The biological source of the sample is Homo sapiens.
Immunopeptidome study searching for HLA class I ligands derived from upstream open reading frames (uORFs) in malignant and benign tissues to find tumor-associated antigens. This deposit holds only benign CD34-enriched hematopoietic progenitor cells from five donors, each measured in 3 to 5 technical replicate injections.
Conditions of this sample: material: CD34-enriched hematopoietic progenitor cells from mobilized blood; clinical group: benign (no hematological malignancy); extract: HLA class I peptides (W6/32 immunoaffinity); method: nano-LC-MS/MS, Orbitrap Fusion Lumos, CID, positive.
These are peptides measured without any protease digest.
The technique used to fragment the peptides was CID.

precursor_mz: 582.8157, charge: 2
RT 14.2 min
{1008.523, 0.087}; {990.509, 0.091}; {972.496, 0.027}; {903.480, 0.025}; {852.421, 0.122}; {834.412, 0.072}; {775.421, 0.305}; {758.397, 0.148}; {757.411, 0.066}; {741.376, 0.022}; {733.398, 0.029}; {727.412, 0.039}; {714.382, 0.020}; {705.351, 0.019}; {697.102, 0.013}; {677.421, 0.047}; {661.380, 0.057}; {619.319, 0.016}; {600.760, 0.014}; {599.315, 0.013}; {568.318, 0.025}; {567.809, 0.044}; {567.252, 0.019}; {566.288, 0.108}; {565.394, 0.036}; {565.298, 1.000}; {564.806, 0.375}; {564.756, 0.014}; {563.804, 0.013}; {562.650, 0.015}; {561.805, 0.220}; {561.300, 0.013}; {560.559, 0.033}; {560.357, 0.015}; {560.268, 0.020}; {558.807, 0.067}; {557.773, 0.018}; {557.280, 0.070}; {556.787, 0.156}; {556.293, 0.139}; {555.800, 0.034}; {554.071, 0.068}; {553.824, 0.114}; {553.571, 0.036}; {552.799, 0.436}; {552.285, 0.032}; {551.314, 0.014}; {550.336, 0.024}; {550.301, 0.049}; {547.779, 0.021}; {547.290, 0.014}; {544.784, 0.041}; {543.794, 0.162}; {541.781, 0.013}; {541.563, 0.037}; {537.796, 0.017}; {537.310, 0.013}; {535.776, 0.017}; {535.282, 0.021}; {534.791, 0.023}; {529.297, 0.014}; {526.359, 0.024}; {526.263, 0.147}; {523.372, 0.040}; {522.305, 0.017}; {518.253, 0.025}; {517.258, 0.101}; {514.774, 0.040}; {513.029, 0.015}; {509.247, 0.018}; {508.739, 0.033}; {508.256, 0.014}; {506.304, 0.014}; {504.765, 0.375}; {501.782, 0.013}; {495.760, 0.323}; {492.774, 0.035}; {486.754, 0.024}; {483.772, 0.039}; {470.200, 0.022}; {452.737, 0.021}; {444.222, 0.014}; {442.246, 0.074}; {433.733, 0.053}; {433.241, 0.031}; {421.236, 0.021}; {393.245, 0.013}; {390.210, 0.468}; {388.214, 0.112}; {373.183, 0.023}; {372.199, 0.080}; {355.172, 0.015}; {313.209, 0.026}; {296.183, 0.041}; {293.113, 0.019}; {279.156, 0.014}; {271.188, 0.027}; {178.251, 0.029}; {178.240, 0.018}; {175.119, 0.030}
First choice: RRFISDQSR
Posterior probability: 0.99
PTMs: none
Calculated mass: 1163.6160 Da
Error: +0.8 ppm
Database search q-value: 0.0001
From protein: Spexin (SPX, Q9BT56)
Residues: 51-59
Organism: Homo sapiens
Measured neutral mass: 1163.617 Da
Residues whose order the peaks leave open: I4-D6
Annotation:
ion	m/z
y1+	175.119
y3+	390.210
y6+	705.351
y7+	852.421
y8+	1008.523
y8++	504.765
b2+	313.209
b6+	775.421
b6++	388.214
b7+	903.480
b8+	990.509
b8++	495.760
y3-H2O+	372.199
y3-NH3+	373.183
y7-H2O+	834.412
b2-NH3+	296.183
b6-H2O+	757.411
b6-NH3+	758.397
b8-H2O+	972.496
b8-H2O++	486.754